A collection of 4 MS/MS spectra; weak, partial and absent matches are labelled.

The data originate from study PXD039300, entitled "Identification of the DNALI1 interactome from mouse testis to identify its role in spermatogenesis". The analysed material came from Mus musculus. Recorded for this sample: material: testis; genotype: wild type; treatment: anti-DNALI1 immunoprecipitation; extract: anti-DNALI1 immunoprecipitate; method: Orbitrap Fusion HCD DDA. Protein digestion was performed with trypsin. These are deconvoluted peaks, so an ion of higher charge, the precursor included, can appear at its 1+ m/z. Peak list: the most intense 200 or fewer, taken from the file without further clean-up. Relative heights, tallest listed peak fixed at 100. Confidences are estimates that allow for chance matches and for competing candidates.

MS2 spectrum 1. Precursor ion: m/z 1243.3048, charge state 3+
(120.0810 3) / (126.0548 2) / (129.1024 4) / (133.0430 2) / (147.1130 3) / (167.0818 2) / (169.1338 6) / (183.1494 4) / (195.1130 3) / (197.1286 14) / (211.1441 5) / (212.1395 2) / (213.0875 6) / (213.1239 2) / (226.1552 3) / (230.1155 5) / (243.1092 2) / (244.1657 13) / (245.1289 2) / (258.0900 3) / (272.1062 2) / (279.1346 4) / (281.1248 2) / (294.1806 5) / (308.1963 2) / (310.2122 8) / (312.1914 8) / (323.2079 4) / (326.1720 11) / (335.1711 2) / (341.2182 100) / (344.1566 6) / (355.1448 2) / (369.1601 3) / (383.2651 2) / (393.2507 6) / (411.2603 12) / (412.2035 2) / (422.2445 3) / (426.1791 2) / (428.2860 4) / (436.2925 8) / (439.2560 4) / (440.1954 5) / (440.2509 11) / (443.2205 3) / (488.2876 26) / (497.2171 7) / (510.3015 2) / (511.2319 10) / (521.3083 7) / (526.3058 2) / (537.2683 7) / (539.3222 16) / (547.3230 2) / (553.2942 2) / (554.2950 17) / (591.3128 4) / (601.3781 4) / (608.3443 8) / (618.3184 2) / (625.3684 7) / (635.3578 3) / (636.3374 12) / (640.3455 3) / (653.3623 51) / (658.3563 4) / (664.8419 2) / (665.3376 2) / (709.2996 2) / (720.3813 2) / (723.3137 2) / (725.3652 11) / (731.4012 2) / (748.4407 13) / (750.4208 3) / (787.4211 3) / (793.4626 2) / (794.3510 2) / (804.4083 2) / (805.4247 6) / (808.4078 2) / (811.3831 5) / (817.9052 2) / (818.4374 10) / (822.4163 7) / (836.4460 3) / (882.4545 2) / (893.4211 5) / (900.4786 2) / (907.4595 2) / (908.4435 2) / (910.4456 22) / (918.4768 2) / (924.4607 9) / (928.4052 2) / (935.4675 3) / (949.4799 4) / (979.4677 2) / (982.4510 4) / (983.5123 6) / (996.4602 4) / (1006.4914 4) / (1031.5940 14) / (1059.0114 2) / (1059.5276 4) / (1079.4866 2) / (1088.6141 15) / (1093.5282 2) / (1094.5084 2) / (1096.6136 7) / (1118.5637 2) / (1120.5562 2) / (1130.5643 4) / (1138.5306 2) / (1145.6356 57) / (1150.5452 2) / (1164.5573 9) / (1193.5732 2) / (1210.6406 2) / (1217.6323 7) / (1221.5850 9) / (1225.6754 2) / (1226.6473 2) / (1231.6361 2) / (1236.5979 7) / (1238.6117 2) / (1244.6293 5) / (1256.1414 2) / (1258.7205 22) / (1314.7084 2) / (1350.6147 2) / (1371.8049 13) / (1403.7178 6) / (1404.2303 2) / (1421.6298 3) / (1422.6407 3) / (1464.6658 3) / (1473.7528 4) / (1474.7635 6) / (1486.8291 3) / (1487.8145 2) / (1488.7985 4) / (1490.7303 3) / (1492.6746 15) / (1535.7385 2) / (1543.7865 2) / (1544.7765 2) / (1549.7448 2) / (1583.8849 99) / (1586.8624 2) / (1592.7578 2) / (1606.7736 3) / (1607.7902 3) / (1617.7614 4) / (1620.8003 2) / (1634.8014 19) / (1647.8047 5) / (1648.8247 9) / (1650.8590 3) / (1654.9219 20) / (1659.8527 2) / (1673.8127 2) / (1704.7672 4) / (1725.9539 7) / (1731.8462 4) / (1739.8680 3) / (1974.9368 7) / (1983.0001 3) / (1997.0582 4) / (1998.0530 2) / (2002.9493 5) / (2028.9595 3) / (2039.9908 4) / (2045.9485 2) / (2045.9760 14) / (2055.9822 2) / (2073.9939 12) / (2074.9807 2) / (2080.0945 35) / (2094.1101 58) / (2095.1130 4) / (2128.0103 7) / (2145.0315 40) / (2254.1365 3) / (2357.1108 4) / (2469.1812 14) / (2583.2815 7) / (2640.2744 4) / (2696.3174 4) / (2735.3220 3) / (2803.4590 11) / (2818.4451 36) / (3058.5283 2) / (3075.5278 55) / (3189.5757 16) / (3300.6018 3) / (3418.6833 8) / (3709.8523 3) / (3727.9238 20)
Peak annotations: 147.11 [y1 +K] | 244.17 [y2 +P] | 341.22 [y3 +P] | 488.29 [y4 +F] | 748.44 [y6 +FI] | 1031.59 [y9 +PSV] | 1088.61 [y10 +G] | 1145.64 [y11 +G] | 1258.72 [y12 +L] | 1371.80 [y13 +L] | 1486.83 [y14 +D] | 1583.88 [y15 +P] | 1654.92 [y16 +A] | 1725.95 [y17 +A] | 1997.06 [y19 +PC(pam)] | 2094.11 [y20 +P] | 2254.14 [y21 +C(cam)] | 1256.14 [y23++ +KE] | 2818.45 [y26 +PPL] | 3075.53 [y28 +PC(cam)] | 3189.58 [y29 +N] | 3418.68 [y31 +TQ] | 197.13 [b2 +VP] | 310.21 [b3 +I] | 411.26 [b4 +T] | 539.32 [b5 +Q] | 653.36 [b6 +N] | 750.42 [b7 +P] | 910.45 [b8 +C(cam)] | 1217.63 [b11 +PPL] | 1474.76 [b13 +KE] | 1634.80 [b14 +C(cam)] | 817.91 [b14++] | 1731.85 [b15 +P] | 2002.95 [b17 +PC(pam)] | 2073.99 [b18 +A] | 2145.03 [b19 +A] | 2357.11 [b21 +PD] | 2583.28 [b23 +LL] | 1490.73 [b28++] | 129.10 [y1-H2O] | 226.16 [y2-H2O] | 323.21 [y3-H2O] | 1118.56 [y21-H2O++] | 3058.53 [y28-NH3] | 3300.60 [y30-NH3] | 393.25 [b4-H2O] | 521.31 [b5-H2O] | 635.36 [b6-H2O] | 636.34 [b6-NH3] | 893.42 [b8-NH3] | 2055.98 [b18-H2O] | 2128.01 [b19-NH3] | 169.13 [a2] | 383.27 [a4] | 625.37 [a6] | 882.45 [a8] | 3727.92 [prec] | 183.15 [int PI-CO] | 195.11 [int PP] | 211.14 [int PI] | 213.09 [int PD] | 230.12 [int TQ] | 243.11 [int QN] | 245.13 [int FP] | 258.09 [int PC(cam)] | 272.11 [int PC(pam)] | 294.18 [int PIT-H2O] | 308.20 [int PPL] | 312.19 [int PIT] | 326.17 [int PDL] | 344.16 [int TQN] | 355.14 [int PC(cam)P] | 369.16 [int PPC(pam)] | 436.29 [int PPLK] | 439.26 [int PDLL] | 440.20 [int PPC(pam)A] | 440.25 [int PITQ] | 511.23 [int PPC(pam)AA] | 553.29 [int PDLLGG] | 554.30 [int PITQN] | 725.37 [int PPLKEC(cam)] | 120.08 [imm. F] | 133.04 [imm. C(cam)] | 1998.05 [y19 isotope] | 2074.98 [b18 isotope] | 2095.11 [y20 isotope]
What it could be:
#1 VPITQNPC(cam)PPLKEC(cam)PPC(pam)AAPDLLGGPSVFIFPPK: 75%
#2 none of these: 25%

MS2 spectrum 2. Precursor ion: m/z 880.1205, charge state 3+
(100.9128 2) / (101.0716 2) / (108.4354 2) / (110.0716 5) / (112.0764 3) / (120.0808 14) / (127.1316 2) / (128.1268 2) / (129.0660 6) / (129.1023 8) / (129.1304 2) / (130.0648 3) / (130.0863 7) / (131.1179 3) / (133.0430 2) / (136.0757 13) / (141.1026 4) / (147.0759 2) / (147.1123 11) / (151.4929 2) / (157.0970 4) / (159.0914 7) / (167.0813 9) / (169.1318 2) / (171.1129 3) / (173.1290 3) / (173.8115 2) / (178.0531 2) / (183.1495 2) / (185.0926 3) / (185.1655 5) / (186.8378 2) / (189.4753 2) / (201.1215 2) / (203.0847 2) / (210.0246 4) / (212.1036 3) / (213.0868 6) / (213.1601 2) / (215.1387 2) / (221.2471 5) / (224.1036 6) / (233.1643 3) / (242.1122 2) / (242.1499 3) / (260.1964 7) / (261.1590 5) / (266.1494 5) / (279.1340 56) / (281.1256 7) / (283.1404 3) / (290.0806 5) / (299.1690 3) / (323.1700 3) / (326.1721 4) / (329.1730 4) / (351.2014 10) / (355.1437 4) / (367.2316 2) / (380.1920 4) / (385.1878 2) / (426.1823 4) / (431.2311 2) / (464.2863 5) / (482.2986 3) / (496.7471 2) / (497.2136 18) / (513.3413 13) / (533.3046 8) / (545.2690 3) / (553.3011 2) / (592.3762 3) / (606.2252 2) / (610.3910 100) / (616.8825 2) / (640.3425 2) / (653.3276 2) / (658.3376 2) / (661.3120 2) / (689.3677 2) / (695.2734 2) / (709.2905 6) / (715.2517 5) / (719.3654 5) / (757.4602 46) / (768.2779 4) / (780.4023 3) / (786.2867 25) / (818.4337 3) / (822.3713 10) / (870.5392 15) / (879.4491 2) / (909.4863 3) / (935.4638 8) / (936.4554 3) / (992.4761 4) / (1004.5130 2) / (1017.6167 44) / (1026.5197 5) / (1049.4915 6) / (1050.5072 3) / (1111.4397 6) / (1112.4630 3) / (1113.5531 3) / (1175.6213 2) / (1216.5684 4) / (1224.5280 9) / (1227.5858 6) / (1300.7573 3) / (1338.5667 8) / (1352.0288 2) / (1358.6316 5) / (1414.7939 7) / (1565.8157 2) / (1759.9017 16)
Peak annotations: 147.11 [y1 +K] | 260.20 [y2 +I] | 513.34 [y4 +PK(fo)] | 610.39 [y5 +P] | 757.46 [y6 +F] | 870.54 [y7 +I] | 1017.62 [y8 +F] | 1300.76 [y11 +PSV] | 1414.79 [y13 +GG] | 290.08 [b2 +EC(cam)] | 715.25 [b6] | 786.29 [b7 +A] | 1111.44 [b10 +PDL] | 1224.53 [b11 +L] | 1338.57 [b13 +GG] | 129.10 [y1-H2O] | 130.09 [y1-NH3] | 768.28 [b7-H2O] | 157.10 [int PS-CO] | 167.08 [int PS-H2O] | 171.11 [int LG] | 185.09 [int PS] | 212.10 [int GGP] | 213.09 [int PD] | 224.10 [int GPS-H2O] | 233.16 [int FI-CO] | 242.11 [int GPS] | 261.16 [int FI] | 326.17 [int PDL] | 351.20 [int PPK(fo)] | 355.14 [int C(cam)PP] | 367.23 [int PK(fo)I] | 426.18 [int PPC(cam)A] | 464.29 [int PPK(fo)I] | 497.21 [int PPC(cam)AA] | 120.08 [imm. F] | 133.04 [imm. C(cam)]
What it could be:
#1 EC(cam)PPC(cam)AAPDLLGGPSVFIFPPK(fo)IK: 90%
Modifications: carbamidomethylation on C2, carbamidomethylation on C5 and formylation on K22

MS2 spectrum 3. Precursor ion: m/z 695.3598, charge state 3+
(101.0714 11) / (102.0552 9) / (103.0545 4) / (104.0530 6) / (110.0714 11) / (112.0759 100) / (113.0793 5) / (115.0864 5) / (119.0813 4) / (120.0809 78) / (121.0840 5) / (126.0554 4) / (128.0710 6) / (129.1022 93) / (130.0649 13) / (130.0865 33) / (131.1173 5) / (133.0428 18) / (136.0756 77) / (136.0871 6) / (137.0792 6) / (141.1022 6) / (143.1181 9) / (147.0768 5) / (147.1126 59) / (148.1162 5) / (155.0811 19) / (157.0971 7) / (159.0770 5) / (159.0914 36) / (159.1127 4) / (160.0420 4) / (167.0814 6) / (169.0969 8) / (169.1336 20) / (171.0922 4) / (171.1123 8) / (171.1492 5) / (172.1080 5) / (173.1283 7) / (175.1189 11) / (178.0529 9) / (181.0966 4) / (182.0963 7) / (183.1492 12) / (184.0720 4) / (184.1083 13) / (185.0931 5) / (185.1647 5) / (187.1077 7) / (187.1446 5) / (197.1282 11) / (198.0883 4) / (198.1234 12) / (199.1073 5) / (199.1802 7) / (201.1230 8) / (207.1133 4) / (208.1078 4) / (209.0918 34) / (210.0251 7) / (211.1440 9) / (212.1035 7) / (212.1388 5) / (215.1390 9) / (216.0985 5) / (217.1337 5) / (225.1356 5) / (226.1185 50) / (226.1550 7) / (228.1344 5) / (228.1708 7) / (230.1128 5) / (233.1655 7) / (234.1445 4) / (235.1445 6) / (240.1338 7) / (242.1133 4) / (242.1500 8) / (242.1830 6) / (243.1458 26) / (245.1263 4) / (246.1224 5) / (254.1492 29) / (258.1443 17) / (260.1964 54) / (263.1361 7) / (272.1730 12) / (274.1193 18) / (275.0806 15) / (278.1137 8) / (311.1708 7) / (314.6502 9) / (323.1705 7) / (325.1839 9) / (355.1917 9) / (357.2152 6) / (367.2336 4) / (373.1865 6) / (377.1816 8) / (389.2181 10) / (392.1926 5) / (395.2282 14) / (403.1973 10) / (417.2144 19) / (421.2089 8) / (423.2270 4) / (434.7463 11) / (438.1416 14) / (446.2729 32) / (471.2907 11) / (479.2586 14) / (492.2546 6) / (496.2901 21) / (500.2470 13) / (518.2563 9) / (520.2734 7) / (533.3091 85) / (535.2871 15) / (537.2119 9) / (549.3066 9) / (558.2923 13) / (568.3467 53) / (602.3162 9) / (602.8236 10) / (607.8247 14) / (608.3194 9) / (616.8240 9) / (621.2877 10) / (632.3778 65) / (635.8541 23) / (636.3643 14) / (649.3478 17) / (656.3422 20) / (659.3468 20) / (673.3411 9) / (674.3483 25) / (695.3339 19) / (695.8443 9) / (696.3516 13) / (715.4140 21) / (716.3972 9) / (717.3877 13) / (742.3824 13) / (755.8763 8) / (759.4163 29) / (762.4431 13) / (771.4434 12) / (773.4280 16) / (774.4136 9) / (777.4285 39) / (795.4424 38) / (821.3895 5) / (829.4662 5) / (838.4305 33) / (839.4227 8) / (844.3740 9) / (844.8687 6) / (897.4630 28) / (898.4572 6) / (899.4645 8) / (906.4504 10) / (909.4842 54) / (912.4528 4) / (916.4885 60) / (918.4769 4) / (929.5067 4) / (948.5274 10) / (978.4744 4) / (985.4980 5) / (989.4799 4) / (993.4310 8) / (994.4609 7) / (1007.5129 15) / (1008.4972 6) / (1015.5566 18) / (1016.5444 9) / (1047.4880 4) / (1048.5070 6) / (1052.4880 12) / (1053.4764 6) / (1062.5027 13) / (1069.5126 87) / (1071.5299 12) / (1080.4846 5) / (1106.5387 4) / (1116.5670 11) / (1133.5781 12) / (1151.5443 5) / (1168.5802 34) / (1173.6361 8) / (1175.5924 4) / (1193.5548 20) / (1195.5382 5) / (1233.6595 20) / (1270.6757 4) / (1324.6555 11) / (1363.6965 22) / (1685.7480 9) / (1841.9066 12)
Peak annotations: 147.11 [y1 +K] | 260.20 [y2 +I] | 446.27 [y3 +W] | 533.31 [y4 +S] | 632.38 [y5 +V] | 795.44 [y6 +Y] | 909.48 [y7 +N] | 1069.51 [y8 +C(cam)] | 1168.58 [y9 +V] | 1324.66 [y10 +K(fo)] | 1841.91 [y15] | 985.50 [y16++ +K] | 243.15 [b2 +NK] | 496.29 [b5 +PGV] | 659.35 [b6 +Y] | 916.49 [b8 +TK(fo)] | 1015.56 [b9 +V] | 1175.59 [b10 +C(cam)] | 129.10 [y1-H2O] | 130.09 [y1-NH3] | 777.43 [y6-H2O] | 389.22 [y6-H2O++] | 1052.49 [y8-NH3] | 1151.54 [y9-NH3] | 912.45 [y15-H2O++] | 225.14 [b2-H2O] | 226.12 [b2-NH3] | 323.17 [b3-NH3] | 479.26 [b5-NH3] | 240.13 [b5-NH3++] | 742.38 [b7-H2O] | 899.46 [b8-NH3] | 155.08 [int PG] | 157.10 [int GV] | 159.11 [int VS-CO] | 169.10 [int VS-H2O] | 187.11 [int VS] | 226.16 [int KP] | 246.12 [int SW-CO] | 254.15 [int PGV] | 258.14 [int TK(fo)] | 274.12 [int SW] | 275.08 [int C(cam)N] | 278.11 [int NY] | 357.22 [int TK(fo)V] | 373.19 [int VSW] | 377.18 [int NYV] | 403.20 [int YTK(fo)-H2O] | 417.21 [int PGVY] | 421.21 [int YTK(fo)] | 438.14 [int C(cam)NY] | 520.27 [int VYTK(fo)] | 537.21 [int VC(cam)NY] | 674.35 [int PGVYTK(fo)] | 133.04 [imm. C(cam)] | 136.08 [imm. Y] | 159.09 [imm. W] | 137.08 [imm. Y isotope] | 148.12 [y1 isotope]
What it could be:
#1 NKPGVYTK(fo)VC(cam)NYVSWIK: 90%
Modifications: formylation on K8 and carbamidomethylation on C10

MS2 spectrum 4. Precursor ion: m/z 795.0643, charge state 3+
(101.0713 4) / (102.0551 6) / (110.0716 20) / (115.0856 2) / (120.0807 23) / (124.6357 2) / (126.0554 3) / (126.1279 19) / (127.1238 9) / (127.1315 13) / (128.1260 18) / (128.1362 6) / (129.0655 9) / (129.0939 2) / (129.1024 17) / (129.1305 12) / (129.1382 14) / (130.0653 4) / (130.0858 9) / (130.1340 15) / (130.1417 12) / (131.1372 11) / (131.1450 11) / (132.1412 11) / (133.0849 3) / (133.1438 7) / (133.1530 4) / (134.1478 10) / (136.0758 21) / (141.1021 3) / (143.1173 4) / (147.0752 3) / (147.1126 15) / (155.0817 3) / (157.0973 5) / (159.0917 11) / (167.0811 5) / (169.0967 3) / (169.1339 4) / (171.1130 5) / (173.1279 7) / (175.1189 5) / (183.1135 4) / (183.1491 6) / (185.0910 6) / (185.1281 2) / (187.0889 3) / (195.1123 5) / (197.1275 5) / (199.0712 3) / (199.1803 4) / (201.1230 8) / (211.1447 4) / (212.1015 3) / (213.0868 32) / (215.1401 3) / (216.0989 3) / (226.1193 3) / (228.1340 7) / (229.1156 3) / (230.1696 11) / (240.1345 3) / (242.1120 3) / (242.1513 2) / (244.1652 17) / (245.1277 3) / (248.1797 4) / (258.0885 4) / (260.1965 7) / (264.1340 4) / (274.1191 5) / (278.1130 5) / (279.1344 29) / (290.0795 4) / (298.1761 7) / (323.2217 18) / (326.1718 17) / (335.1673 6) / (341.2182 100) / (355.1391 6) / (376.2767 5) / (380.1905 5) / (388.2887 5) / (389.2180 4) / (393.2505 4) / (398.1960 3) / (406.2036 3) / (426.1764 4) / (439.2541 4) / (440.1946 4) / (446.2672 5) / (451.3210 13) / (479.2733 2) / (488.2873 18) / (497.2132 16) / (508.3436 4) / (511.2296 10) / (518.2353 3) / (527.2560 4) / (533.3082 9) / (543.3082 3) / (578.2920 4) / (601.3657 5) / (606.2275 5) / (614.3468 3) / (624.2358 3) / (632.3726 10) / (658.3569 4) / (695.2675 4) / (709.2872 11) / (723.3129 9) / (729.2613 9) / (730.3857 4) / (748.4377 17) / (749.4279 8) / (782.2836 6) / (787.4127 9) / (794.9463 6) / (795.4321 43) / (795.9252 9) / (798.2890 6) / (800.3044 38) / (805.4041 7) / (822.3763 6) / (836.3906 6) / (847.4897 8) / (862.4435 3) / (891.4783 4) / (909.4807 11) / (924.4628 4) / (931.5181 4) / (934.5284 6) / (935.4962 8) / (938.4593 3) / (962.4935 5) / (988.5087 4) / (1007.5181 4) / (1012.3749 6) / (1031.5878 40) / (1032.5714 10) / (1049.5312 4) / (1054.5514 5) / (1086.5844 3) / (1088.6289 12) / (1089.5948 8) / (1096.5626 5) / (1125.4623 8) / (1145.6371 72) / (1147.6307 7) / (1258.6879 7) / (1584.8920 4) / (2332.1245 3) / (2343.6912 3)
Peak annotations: 147.11 [y1 +K] | 244.17 [y2 +P] | 341.22 [y3 +P] | 171.11 [y3++] | 488.29 [y4 +F] | 601.37 [y5 +I] | 748.44 [y6 +F] | 847.49 [y7 +V] | 934.53 [y8 +S] | 1031.59 [y9 +P] | 1088.63 [y10 +G] | 1145.64 [y11 +G] | 290.08 [b2 +EC(cam)] | 729.26 [b6] | 800.30 [b7 +A] | 1012.37 [b9 +PD] | 1125.46 [b10 +L] | 129.10 [y1-H2O] | 130.09 [y1-NH3] | 782.28 [b7-H2O] | 102.06 [a1] | 212.10 [int GGP] | 228.13 [int LGG] | 240.13 [int AAP] | 242.11 [int GPS] | 326.17 [int PDL] | 439.25 [int PDLL] | 440.19 [int PPC(pam)A] | 511.23 [int PPC(pam)AA] | 120.08 [imm. F]
What it could be:
#1 EC(cam)PPC(pam)AAPDLLGGPSVFIFPPK: 70%
#2 none of these: 30%